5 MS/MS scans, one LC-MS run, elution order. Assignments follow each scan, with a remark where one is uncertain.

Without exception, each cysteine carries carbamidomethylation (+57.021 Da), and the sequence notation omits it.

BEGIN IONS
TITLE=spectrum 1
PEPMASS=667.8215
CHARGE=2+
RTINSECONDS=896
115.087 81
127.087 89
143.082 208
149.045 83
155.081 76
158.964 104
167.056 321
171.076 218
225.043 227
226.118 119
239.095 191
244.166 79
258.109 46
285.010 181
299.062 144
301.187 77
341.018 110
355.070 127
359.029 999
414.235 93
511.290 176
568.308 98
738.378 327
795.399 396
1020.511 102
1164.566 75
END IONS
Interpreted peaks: {"244.17": "y2", "301.19": "y3", "414.24": "y4", "511.29": "y5", "568.31": "y6", "738.38": "y8", "795.40": "y9", "1020.51": "y11", "1164.57": "y13", "171.08": "b2", "258.11": "b3", "143.08": "a2"}
Leading candidate: GP[Oxidation]SGPQGP[Oxidation]GGPP[Oxidation]GPK [75%] or none of these [25%]

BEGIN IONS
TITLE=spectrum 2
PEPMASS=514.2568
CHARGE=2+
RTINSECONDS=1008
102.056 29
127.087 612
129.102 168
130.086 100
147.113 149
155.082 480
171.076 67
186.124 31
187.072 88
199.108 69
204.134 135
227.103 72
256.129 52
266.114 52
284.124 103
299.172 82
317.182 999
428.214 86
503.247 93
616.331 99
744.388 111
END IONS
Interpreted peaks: nothing assigned
Leading candidate: unidentified

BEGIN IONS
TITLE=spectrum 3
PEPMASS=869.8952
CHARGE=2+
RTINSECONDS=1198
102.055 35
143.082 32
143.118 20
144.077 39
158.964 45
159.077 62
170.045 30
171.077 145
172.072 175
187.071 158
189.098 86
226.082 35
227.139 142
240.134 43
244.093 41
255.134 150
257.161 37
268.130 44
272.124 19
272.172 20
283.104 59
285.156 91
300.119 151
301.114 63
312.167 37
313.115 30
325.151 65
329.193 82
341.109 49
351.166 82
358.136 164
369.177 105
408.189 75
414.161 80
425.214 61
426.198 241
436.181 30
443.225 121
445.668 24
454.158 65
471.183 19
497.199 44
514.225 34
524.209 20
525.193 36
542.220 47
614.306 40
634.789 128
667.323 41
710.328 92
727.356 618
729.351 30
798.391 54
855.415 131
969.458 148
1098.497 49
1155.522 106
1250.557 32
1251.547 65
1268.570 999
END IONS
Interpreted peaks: {"272.17": "y2", "329.19": "y3", "614.31": "y6", "727.36": "y7", "798.39": "y8", "855.42": "y9", "969.46": "y10", "1098.50": "y11", "1155.52": "y12", "1268.57": "y13", "634.79": "y13^2", "187.07": "b2", "301.11": "b3", "358.14": "b4", "312.17": "y3-17", "710.33": "y7-17", "1250.56": "y13-18", "1251.55": "y13-17", "283.10": "b3-18", "341.11": "b4-17", "159.08": "a2", "143.08": "int P[Oxidation]G-28", "144.08": "int NG-28", "171.08": "int P[Oxidation]G", "172.07": "int NG", "226.08": "int EN-18", "227.14": "int LP[Oxidation]", "244.09": "int EN", "268.13": "int P[Oxidation]GP", "285.16": "int NGL", "300.12": "int P[Oxidation]GE", "414.16": "int P[Oxidation]GEN", "471.18": "int P[Oxidation]GENG", "542.22": "int P[Oxidation]GENGA", "102.06": "E immonium"}
Leading candidate: GENGLP[Oxidation]GENGAP[Oxidation]GPMGPR [75%] or none of these [25%]

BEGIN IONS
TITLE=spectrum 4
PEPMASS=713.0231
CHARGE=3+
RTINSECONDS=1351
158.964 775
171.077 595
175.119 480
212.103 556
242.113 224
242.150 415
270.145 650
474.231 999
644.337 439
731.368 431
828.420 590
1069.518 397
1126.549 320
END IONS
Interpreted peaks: {"175.12": "y1", "474.23": "y4", "644.34": "y6", "731.37": "y7", "828.42": "y8", "1069.52": "y11", "1126.55": "y12", "171.08": "int P[Oxidation]G", "242.11": "int GPS", "270.15": "int P[Oxidation]GV"}
Leading candidate: GEP[Oxidation]GVVGAVGTAGPSGPSGLP[Oxidation]GER [40%] or none of these [60%]

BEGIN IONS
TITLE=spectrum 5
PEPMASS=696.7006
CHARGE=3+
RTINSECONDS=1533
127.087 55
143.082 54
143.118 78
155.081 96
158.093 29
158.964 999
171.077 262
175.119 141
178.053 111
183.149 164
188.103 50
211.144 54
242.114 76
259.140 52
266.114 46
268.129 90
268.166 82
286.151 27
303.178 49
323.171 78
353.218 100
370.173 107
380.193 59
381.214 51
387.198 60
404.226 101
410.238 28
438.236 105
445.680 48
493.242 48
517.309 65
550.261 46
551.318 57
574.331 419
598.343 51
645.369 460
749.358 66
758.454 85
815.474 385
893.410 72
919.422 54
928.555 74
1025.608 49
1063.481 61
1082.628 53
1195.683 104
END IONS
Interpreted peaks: {"175.12": "y1", "303.18": "y3", "404.23": "y4", "517.31": "y5", "574.33": "y6", "645.37": "y7", "758.45": "y8", "815.47": "y9", "928.56": "y10", "1025.61": "y11", "1082.63": "y12", "1195.68": "y13", "598.34": "y13^2", "242.11": "b3", "370.17": "b5", "893.41": "b11", "1063.48": "b13", "158.09": "y1-17", "286.15": "y3-17", "387.20": "y4-17", "127.09": "int PG-28", "143.08": "int P[Oxidation]G-28", "155.08": "int PG", "171.08": "int P[Oxidation]G", "183.15": "int PL-28", "211.14": "int PL", "268.13": "int GPP[Oxidation]", "268.17": "int GPL", "381.21": "int P[Oxidation]GPL", "438.24": "int P[Oxidation]GPLG", "551.32": "int P[Oxidation]GPLGI"}
Leading candidate: GSPGAQGPP[Oxidation]GAP[Oxidation]GPLGIAGITGAR [65%] or none of these [35%]

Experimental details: The origin of the sample is Homo sapiens. The sample: material: Achilles tendon; extract: interfascicular matrix (laser capture). Protease for the digest: trypsin. For these measurements the instrument was Q Exactive.